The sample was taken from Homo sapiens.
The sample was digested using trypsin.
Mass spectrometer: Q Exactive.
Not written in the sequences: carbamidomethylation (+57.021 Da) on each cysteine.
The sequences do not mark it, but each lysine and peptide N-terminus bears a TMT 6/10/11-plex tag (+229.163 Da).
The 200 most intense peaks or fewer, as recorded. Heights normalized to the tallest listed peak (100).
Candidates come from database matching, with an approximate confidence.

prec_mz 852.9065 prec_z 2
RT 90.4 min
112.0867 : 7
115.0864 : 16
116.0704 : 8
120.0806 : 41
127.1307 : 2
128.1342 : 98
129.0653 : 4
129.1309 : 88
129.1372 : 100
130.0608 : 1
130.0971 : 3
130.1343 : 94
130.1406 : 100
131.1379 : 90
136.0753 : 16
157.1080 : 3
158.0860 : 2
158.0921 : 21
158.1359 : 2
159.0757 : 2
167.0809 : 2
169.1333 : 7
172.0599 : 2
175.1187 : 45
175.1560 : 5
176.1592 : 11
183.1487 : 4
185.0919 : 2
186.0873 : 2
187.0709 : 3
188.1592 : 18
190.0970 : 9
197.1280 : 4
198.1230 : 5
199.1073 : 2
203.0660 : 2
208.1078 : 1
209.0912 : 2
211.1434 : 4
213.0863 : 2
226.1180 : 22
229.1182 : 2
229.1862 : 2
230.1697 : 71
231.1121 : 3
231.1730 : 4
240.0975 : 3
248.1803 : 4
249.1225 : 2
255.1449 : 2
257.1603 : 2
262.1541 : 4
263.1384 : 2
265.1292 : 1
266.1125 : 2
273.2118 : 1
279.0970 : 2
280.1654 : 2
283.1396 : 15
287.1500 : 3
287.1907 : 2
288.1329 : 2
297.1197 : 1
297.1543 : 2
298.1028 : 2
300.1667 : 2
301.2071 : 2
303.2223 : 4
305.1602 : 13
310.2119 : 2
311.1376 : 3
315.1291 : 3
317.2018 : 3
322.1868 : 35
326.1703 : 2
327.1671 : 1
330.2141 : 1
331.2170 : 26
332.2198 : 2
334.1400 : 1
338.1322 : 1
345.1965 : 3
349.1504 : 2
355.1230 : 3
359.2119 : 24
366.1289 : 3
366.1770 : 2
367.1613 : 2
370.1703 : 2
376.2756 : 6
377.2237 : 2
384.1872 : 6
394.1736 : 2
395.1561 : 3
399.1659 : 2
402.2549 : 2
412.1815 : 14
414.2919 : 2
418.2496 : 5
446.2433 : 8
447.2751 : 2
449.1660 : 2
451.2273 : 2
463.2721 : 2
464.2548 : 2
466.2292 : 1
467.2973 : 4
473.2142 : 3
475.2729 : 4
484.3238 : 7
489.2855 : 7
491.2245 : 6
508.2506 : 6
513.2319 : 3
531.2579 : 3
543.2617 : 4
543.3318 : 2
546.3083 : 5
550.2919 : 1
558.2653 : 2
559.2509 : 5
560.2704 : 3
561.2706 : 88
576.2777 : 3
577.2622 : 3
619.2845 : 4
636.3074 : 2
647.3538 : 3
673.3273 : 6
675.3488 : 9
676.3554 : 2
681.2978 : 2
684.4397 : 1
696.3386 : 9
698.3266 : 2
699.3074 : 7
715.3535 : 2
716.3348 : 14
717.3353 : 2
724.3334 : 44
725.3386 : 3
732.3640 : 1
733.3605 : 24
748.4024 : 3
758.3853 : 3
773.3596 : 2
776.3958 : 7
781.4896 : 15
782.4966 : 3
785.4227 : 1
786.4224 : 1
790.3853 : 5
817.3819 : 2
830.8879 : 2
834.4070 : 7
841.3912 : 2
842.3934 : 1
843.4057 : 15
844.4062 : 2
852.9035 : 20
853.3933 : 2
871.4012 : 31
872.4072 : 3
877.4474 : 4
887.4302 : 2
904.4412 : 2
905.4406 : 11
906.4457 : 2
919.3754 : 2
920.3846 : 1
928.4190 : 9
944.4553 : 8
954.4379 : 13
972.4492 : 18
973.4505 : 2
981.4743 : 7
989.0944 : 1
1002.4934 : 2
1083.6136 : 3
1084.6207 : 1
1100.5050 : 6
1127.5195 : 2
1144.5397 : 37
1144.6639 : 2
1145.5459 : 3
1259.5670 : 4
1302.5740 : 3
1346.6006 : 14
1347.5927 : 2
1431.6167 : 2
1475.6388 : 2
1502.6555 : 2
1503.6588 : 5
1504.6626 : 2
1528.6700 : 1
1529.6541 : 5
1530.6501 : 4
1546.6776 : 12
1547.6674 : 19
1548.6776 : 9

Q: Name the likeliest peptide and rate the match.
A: ESDYFTPQGEFR (prob. 99%)

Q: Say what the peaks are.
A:
- 112.09: imm(R-NH3)
- 120.08: imm(F)
- 127.13: reporter
- 128.13: reporter
- 129.13: reporter
- 129.14: reporter
- 130.13: reporter
- 130.14: reporter
- 131.14: reporter
- 136.08: imm(Y)
- 157.11: y1-H2O
- 158.09: y1-NH3
- 159.08: int(GE-CO)
- 175.12: y1
- 186.09: int(QG)
- 187.07: int(GE)
- 198.12: int(PQ-CO)
- 199.11: int(TP)
- 203.07: int(SD)
- 226.12: int(PQ)
- 230.17: tag ion
- 231.11: int(FT-H2O)
- 231.17: tag ion 13C
- 249.12: int(FT)
- 279.10: int(DY)
- 283.14: int(PQG)
- 297.12: int(QGE-H2O)
- 305.16: y2-NH3
- 311.14: int(YF)
- 315.13: int(QGE)
- 322.19: y2
- 327.17: int(TPQ)
- 331.22: a1
- 332.22: a1 13C
- 334.14: int(GEF)
- 359.21: b1
- 366.13: int(SDY)
- 384.19: int(TPQG)
- 412.18: int(PQGE)
- 418.25: a2
- 446.24: b2
- 451.23: y3
- 491.22: y4-NH3
- 508.25: y4
- 543.26: b3-H2O
- 559.25: int(PQGEF)
- 561.27: b3
- 619.28: y5-NH3
- 636.31: y5
- 696.34: a4
- 715.35: y6-H2O
- 716.33: y6-NH3
- 717.34: y6-NH3 13C
- 724.33: b4
- 725.34: b4 13C
- 733.36: y6
- 817.38: y7-NH3
- 834.41: y7
- 843.41: a5
- 844.41: a5 13C
- 852.90: prec^2
- 871.40: b5
- 872.41: b5 13C
- 944.46: a6
- 954.44: b6-H2O
- 972.45: b6
- 973.45: b6 13C
- 981.47: y8
- 1127.52: y9-NH3
- 1144.54: y9
- 1145.55: y9 13C
- 1259.57: y10
- 1346.60: y11
- 1347.59: y11 13C
Likely interfering peptide: SGTAETEPVEQDSSQPSLPLVR/3 at m/z 852.78, with b3 475.27, y4 484.32, b4 546.31, b5 675.35, y6 684.44, b6 776.40, y7 781.49, b7 905.44, b8 1002.49, y10 1083.61